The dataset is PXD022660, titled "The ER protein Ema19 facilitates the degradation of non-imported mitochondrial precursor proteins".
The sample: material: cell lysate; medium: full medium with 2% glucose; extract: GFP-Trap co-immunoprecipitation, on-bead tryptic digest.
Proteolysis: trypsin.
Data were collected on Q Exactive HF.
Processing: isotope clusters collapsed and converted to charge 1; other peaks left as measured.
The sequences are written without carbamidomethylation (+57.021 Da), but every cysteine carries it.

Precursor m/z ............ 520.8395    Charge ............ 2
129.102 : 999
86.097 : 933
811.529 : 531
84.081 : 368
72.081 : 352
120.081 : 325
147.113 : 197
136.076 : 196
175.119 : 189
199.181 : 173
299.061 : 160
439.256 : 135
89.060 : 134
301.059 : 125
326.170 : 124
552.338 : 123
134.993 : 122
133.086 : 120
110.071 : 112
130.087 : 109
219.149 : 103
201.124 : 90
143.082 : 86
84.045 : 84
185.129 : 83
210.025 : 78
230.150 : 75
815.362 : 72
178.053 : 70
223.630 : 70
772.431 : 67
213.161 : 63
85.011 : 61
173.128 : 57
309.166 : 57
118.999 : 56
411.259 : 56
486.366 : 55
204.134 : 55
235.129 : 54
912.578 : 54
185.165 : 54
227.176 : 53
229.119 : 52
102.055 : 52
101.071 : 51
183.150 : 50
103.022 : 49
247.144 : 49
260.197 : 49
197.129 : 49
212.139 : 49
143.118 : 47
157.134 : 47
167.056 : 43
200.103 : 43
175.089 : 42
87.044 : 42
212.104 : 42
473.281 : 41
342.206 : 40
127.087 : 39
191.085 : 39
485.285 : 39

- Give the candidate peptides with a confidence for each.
  KTPLDILLK 99%

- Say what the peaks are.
  imm K-NH3 at 84.081, imm L/I at 86.097, y1-H2O at 129.102, y1-NH3 at 130.087, y1 at 147.113, b2-H2O at 212.139, b2 at 230.150, y2 at 260.197, PLD internal at 326.170, PLDI internal at 439.256, y4 at 486.366, PLDIL internal at 552.338, y7 at 811.529, y8 at 912.578

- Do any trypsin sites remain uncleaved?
  1 left uncut: after K1.

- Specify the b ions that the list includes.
  b2.

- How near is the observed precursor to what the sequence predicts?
  By calculation the m/z is 520.8393, which means an error of +0.3 ppm.